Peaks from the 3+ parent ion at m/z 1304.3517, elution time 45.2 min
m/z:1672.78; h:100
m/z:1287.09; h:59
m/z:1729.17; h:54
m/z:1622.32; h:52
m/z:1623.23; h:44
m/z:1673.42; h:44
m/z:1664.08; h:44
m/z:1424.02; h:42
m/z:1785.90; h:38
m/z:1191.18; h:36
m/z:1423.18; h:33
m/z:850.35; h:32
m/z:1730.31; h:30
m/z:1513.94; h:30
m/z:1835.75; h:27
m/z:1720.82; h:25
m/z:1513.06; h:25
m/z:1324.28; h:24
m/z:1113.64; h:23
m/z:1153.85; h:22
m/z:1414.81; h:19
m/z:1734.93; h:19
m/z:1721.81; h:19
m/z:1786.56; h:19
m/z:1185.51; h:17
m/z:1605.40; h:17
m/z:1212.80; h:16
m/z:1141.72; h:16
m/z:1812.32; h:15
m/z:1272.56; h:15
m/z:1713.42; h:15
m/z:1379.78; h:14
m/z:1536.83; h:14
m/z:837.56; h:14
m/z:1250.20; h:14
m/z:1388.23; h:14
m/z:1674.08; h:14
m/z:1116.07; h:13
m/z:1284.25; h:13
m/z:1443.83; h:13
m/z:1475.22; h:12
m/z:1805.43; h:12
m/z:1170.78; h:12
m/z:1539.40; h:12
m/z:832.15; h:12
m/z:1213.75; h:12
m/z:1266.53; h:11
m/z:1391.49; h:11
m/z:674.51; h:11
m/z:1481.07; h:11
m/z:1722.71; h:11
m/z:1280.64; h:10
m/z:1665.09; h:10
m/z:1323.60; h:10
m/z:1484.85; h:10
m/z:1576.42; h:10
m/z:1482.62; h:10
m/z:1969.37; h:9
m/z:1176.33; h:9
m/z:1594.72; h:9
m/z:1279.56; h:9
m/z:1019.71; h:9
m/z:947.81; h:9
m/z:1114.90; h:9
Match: NQVILTGNNIAQGTFNATKQVSVGKDVYLYGTINNR (90%)
Modified residues: none; Elemental formula: C171H276N50O55; Monoisotopic mass: 3910.0337 Da; Mass error: -0.1 ppm; Cleavages seen: 11 of 35; Precursor neutral mass: 3910.033 Da; Residues the ladder does not order: N1-V3, G7-I10, A11-F15, N16-V21, S22-D26, V27-L29, G31-N34, N35-R36
Matched peaks: 674.51 -> y6; 837.56 -> y7; 850.35 -> y15^2; 1113.64 -> y9 or y20^2; 1141.72 -> b22-18^2; 1170.78 -> y21^2; 1212.80 -> y10; 1213.75 -> y10 M+1; 1266.53 -> b12 or y35^3; 1323.60 -> b13 or y24^2; 1423.18 -> y26^2; 1594.72 -> y14-17; 1622.32 -> y30^2; 1672.78 -> y31^2; 1729.17 -> y32^2; 1785.90 -> y33^2; 1812.32 -> b34^2

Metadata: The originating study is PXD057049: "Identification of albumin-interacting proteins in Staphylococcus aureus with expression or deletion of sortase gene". Sample source (organism): Staphylococcus aureus. Sample conditions: genotype: wild type; treatment: albumin bait; extract: albumin pull-down. enzyme=trypsin. Fragmentation was carried out by CID, with LTQ Orbitrap Elite as the instrument. Fragment m/z values are accurate only to about 0.5.